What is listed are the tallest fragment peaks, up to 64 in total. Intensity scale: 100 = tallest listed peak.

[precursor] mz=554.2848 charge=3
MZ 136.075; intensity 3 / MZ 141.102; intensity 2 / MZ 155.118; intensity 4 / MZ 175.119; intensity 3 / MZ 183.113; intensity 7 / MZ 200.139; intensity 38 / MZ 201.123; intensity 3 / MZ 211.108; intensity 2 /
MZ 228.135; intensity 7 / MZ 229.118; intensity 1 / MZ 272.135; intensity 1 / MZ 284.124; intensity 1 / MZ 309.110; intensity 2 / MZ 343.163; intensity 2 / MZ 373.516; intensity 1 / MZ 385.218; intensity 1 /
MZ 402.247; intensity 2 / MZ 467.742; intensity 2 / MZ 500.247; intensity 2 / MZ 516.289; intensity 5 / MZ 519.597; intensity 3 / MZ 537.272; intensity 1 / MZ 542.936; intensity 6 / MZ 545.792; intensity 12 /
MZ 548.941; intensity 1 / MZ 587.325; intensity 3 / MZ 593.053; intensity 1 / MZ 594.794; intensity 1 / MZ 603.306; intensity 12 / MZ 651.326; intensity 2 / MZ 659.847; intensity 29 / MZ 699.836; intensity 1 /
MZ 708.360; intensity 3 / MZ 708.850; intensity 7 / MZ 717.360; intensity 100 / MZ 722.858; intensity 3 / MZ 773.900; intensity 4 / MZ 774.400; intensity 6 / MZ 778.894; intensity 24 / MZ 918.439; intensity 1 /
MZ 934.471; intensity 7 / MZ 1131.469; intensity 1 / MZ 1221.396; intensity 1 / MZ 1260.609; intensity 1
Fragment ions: y1 175.119 | y3 402.247 | y4 516.289 | y5 587.325 | y8 934.471 | y8^2 467.742 | y9^2 545.792 | y10^2 603.306 | y11^2 659.847 | y12^2 717.360 | y13^2 773.900 | b2 228.135 | b3 343.163 | y2-NH3 272.135 | y3-NH3 385.218 | y10-NH3^2 594.794 | y12-H2O^2 708.360 | y12-NH3^2 708.850 | b2-NH3 211.108 | a2 200.139 | internal LD-CO 201.123 | internal LD 229.118 | internal DIDR 500.247 | immonium Y 136.075 | y13^2 isotope 774.400
Top hit: NLDIDRPSYANLNR
Conf.: 99%
Runners-up: none
Modifications: none
Monoisotopic mass: 1659.8329 Da
Cleavages seen: 10 of 13
From protein: Tubulin alpha chain (LSAA_721, A0A7R8CHT3)
Neutral mass: 1659.833 Da
Residues the ladder does not order: P7-Y9, L12-N13

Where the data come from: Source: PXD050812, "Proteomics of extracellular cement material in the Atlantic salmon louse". The sample was sourced from Lepeophtheirus salmonis. The enzyme used for digestion was trypsin. Fragmentation was carried out by HCD, with Orbitrap Eclipse as the instrument.